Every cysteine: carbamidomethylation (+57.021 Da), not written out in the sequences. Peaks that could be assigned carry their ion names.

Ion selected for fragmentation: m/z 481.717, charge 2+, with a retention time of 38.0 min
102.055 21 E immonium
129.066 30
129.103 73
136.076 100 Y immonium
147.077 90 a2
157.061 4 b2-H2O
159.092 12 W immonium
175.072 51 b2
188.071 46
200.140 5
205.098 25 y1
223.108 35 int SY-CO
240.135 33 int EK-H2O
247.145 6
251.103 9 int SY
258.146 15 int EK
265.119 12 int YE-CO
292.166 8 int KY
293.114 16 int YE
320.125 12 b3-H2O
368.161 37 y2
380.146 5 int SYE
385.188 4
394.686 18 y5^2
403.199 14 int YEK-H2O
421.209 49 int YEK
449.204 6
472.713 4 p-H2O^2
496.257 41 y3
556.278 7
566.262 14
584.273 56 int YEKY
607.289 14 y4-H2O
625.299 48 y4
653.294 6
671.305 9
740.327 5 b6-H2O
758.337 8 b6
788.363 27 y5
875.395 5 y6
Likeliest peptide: SSYEKYW
P(correct): 99%
Other possibilities: nothing close
Modified residues: none | Monoisotopic mass: 961.4181 Da | Matched intensity: 79% | Cleavages seen: 6 of 6 | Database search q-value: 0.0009 | Order not fixed by the main ion series: none

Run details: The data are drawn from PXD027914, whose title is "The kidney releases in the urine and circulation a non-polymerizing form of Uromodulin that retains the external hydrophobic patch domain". Organism(s): Homo sapiens. Recorded for this sample: method: Orbitrap Fusion Lumos, chymotrypsin digest, EThcD. For digestion, chymotrypsin was used. Frag. method: HCD.